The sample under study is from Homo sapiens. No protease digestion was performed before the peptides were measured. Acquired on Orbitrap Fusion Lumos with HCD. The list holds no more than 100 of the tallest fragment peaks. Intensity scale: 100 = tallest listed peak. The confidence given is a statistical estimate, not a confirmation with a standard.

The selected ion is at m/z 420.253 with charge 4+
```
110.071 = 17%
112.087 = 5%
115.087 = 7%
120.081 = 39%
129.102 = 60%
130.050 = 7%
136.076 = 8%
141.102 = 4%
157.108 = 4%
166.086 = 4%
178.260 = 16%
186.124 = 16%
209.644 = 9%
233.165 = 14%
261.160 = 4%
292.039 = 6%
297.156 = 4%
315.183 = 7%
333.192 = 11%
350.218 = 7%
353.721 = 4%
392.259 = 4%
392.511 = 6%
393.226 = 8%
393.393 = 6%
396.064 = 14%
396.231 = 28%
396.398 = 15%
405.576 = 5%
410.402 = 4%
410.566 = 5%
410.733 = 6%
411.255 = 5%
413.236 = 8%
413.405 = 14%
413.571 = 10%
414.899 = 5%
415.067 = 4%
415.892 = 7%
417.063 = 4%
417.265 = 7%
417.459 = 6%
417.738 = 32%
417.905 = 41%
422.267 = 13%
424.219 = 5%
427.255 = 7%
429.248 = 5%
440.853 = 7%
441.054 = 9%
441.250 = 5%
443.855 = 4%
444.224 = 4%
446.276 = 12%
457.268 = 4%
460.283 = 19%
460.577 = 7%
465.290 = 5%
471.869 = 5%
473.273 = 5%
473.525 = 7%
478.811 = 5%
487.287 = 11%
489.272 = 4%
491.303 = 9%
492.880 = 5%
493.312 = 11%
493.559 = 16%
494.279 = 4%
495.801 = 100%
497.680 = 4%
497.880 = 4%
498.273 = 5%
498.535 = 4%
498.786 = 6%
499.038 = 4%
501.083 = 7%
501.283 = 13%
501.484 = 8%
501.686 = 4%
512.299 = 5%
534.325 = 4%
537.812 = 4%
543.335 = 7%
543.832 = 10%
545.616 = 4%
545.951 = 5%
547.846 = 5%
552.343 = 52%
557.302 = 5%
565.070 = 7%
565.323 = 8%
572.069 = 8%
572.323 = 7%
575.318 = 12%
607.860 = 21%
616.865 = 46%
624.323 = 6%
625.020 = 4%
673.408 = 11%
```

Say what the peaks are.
{"495.801": "y8++", "552.343": "y9++", "616.865": "y10++", "120.081": "immonium F", "607.860": "y10-H2O++", "460.283": "y7++", "186.124": "b2", "575.318": "b5", "446.276": "b4", "673.408": "y11++", "333.192": "b3", "487.287": "y8-NH3++", "543.832": "y9-NH3++", "427.255": "int(IEIA)", "315.183": "b3-H2O", "112.087": "immonium R-NH3", "429.248": "b4-NH3", "166.086": "y1"}

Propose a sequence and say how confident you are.
GKFIEIAARKKRNF
P(correct): 99%